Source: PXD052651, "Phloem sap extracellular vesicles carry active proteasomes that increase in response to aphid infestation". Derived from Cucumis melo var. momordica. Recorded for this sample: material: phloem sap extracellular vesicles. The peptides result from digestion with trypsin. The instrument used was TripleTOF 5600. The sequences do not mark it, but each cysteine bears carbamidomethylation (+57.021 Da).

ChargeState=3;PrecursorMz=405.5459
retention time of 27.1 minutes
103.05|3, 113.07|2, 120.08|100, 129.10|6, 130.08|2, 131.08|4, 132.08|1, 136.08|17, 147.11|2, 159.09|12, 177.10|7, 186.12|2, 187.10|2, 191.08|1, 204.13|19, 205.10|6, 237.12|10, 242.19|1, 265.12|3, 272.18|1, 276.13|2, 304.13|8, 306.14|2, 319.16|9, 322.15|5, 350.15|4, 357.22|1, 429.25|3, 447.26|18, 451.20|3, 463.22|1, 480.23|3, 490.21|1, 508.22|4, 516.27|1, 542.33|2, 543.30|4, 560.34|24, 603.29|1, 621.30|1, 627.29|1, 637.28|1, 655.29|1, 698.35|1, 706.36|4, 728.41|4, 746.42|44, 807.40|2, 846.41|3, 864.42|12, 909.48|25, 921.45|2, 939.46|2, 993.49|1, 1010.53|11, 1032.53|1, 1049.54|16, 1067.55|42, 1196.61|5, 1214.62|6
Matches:
  FGTYWIKDGK | 99%
PTMs: none
Mass error: +2.2 ppm
Bond coverage: 9 of 9
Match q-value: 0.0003
Peak annotations: 147.11 y1 | 204.13 y2 | 319.16 y3 | 447.26 y4 | 560.34 y5 | 746.42 y6 | 909.48 y7 | 1010.53 y8 | 1067.55 y9 | 205.10 b2 | 306.14 b3 | 655.29 b5 | 129.10 y1-H2O | 186.12 y2-H2O | 429.25 y4-H2O | 542.33 y5-H2O | 728.41 y6-H2O | 1049.54 y9-H2O | 451.20 b4-H2O | 637.28 b5-H2O | 177.10 a2 | 627.29 a5 | 1214.62 precursor | 237.12 internal TY-CO | 242.19 internal IK | 265.12 internal TY | 350.15 internal YW | 357.22 internal IKD | 508.22 internal GTYW | 120.08 immonium F | 136.08 immonium Y